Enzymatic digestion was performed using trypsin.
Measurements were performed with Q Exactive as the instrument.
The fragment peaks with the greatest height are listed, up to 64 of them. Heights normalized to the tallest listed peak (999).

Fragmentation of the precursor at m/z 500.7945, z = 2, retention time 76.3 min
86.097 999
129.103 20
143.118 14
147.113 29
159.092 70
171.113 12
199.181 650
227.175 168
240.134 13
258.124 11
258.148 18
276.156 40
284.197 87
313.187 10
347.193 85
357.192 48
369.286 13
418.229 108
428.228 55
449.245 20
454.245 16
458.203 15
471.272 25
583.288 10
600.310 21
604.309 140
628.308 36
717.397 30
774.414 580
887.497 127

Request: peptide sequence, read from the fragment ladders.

The neutral mass of the precursor (m/z 500.7945, 2+) is 999.574 Da.

y ladder, starting at 19.018 for water plus a proton, read from the C-terminus:
y1 147.113: +128.095 = K
y2 276.156: +129.043 = E
y3 347.193: +71.037 = A
y4 418.229: +71.036 = A
y5 604.309: +186.080 = W
y6 717.397: +113.088 = L/I
y7 774.414: +57.017 = G
y8 887.497: +113.083 = L/I
Intact peptide (MH+) less the final y ion: 113.08 = L/I

b ladder, starting at 1.007 for a proton, read from the N-terminus:
b2 227.175: +226.168 = tentatively L/I + L/I
b3 284.197: +57.022 = G

The match is the peptide LLGLWAAEK. Its calculated mass is 999.575 Da. The mass differences alone cannot distinguish L from I.

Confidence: 99%
Fragment annotation:
86.10,imm L/I
129.10,y1-H2O
143.12,int LG-CO
147.11,y1
159.09,imm W
171.11,int LG
199.18,a2
227.18,b2
258.12,int WA
258.15,y2-H2O
276.16,y2
284.20,b3
347.19,y3
357.19,int GLW
418.23,y4
428.23,int GLWA
458.20,int WAAE
604.31,y5
717.40,y6
774.41,y7
887.50,y8